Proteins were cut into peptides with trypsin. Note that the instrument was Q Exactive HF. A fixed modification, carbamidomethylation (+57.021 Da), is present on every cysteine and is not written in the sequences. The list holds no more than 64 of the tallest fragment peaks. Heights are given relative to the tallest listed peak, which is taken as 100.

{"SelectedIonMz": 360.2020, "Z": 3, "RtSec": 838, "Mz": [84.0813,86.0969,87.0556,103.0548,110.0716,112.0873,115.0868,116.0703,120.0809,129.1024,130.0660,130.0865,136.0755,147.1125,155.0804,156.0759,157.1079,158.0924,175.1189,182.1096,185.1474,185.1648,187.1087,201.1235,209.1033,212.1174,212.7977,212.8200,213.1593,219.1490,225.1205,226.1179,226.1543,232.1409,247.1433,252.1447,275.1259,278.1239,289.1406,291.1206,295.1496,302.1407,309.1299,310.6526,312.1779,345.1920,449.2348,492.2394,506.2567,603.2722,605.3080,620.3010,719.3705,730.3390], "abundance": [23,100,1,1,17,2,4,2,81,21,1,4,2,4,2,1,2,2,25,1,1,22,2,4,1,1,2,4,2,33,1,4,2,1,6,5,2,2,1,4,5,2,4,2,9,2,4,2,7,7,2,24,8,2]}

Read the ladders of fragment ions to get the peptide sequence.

For the precursor at m/z 360.2020 in charge state 3+, the neutral mass is 1077.584 Da.

y series read C-terminus first; origin at water plus a proton (19.018):
y1 175.1189: +156.1011 = R
y2 312.1779: +137.0590 = H
y3 449.2348: +137.0569 = H
y4 506.2567: +57.0219 = G
y5 620.3010: +114.0443 = N
y6 719.3705: +99.0695 = V
From the last y ion up to MH+: 359.22 = an open gap

Sequence with mass gaps: [gap 359.22]VNGHHR.

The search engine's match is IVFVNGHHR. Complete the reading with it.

- IVF: calculated 359.221, observed 359.22
Its calculated mass is 1077.583 Da, and the precursor gives 1077.584.

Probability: 99%
Identified fragments: y1 at 175.1189, y2 at 312.1779, y3 at 449.2348, y3^2+ at 225.1205, y4 at 506.2567, y5 at 620.3010, y5^2+ at 310.6526, y6 at 719.3705, b2 at 213.1593, y1-18 at 157.1079, y1-17 at 158.0924, y2-17 at 295.1496, y5-17 at 603.2722, y5-17^2+ at 302.1407, a2 at 185.1648, int(VF-28) at 219.1490, int(VF) at 247.1433, int(HH) at 275.1259, int(NGH) at 309.1299, immonium L/I at 86.0969, immonium N at 87.0556, immonium H at 110.0716, immonium R-17 at 112.0873, immonium F at 120.0809